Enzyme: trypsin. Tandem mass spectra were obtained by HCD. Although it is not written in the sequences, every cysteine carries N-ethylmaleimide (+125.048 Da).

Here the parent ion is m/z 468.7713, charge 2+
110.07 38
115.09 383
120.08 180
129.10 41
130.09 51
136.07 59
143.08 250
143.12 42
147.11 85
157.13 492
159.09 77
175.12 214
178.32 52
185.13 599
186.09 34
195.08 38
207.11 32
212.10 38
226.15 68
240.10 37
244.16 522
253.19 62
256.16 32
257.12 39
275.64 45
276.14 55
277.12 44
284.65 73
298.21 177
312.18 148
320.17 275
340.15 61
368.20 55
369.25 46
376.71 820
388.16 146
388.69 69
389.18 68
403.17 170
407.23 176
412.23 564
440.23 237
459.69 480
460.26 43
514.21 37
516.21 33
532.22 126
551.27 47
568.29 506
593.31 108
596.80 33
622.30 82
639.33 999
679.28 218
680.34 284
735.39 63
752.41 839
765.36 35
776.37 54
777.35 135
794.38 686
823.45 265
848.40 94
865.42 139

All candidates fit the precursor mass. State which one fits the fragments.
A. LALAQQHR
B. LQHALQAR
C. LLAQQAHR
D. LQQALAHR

Answer: A, LALAQQHR. Count the b and y ions that match: 14 for A, 3 for B, 7 for C and 4 for D.

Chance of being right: 99%
Marked peaks: 639.33 = y5, 752.41 = y6, 376.71 = y6^2, 185.13 = b2, 412.23 = y7^2, 568.29 = y4, 157.13 = a2, 320.17 = y5^2, 823.45 = y7, 440.23 = y3, 175.12 = y1, 298.21 = b3, 312.18 = y2, 622.30 = y5-17, 284.65 = y4^2, 735.39 = y6-17, 276.14 = y4-17^2, 368.20 = y6-17^2, 369.25 = b4, 460.26 = precursor-17^2, 257.12 = internal QQ, 110.07 = imm. H, 256.16 = internal ALA